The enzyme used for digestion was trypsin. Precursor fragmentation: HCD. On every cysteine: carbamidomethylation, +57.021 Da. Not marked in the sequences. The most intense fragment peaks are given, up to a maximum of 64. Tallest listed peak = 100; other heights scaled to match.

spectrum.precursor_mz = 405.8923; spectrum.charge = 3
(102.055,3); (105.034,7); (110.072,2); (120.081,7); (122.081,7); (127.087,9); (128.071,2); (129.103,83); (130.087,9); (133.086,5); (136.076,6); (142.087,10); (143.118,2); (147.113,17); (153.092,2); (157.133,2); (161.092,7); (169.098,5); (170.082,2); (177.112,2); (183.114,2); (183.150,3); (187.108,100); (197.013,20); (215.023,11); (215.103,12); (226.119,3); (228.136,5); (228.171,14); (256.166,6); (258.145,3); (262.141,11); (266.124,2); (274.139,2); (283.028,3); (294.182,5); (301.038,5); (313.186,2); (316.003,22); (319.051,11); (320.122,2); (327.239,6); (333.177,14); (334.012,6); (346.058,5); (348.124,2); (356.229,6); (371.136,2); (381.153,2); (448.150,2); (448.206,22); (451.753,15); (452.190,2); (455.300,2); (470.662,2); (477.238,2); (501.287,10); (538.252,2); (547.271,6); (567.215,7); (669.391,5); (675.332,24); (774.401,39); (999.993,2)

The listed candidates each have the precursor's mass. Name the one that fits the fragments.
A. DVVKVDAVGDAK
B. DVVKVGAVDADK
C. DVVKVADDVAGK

Best fit: B
Compare the matched b and y ions: 7 for A, 12 for B and 6 for C.

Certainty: very strong
Fragment matches: 187.108 a2 | 129.103 y1-H2O | 774.401 y8 | 675.332 y7 | 448.206 y4 | 147.113 y1 | 451.753 y9²⁺ | 333.177 y3 | 228.171 int(VK) | 215.103 b2 | 262.141 y2 | 501.287 y10²⁺ | 130.087 y1-NH3 | 356.229 int(KVGA) | 547.271 y5 | 327.239 int(VVK) | 669.391 b7 | 228.136 int(VGA) | 274.139 y5²⁺